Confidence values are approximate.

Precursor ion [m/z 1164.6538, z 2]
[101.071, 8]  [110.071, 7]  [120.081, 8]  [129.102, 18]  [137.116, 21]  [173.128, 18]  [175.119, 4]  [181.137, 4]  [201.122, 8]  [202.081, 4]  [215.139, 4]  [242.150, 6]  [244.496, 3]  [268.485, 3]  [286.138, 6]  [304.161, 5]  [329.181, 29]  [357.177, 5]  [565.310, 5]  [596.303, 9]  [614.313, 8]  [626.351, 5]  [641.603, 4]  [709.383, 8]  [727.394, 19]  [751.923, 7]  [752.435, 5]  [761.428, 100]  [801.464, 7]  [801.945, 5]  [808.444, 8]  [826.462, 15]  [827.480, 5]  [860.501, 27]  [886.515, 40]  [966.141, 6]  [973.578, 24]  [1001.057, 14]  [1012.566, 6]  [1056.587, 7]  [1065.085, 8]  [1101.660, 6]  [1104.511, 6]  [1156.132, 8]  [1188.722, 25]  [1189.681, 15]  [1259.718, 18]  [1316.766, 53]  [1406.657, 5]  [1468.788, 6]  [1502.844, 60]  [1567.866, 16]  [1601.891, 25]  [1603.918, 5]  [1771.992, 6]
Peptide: SIQLDGLVWGASKLVPVGYGIR
Reliability: 99%
Mods: none
Formula: C108H174N28O29
Calculated monoisotopic mass: 2327.3002 Da
Precursor mass error: -3.1 ppm
Cleavages seen: 14 of 21
Source protein: Elongation factor 1-delta (EEF1D, P29692)
Position in protein: 220-241
Taxon: Homo sapiens
Measured neutral mass: 2327.293 Da
Order taken from the database: S1-I2, L4-D5, G10-A11, P16-V17, G18-I21
Peak identities: imm. Q at 101.071 | a2 at 173.128 | y1 at 175.119 | b2 at 201.122 | internal IQ at 242.150 | internal LDG at 286.138 | b3 at 329.181 | internal QLD at 357.177 | y5 at 565.310 | b6-H2O at 596.303 | b6 at 614.313 | b7-H2O at 709.383 | b7 at 727.394 | y14^2 at 751.923 | y7 at 761.428 | y15^2 at 801.464 | b8-H2O at 808.444 | b8 at 826.462 | y8 at 860.501 | y17^2 at 886.515 | y9 at 973.578 | y10 at 1101.660 | prec-NH3^2 at 1156.132 | y11 at 1188.722 | y13 at 1316.766 | b14 at 1468.788 | y14 at 1502.844 | b15 at 1567.866 | y15 at 1601.891 | y17 at 1771.992

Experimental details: Derived from Homo sapiens. Sample conditions: material: cell lysate; method: SILAC, Q Exactive; silac pair: MCF-10A vs MCF-7. Cleaved with trypsin. Fragmentation was done with HCD.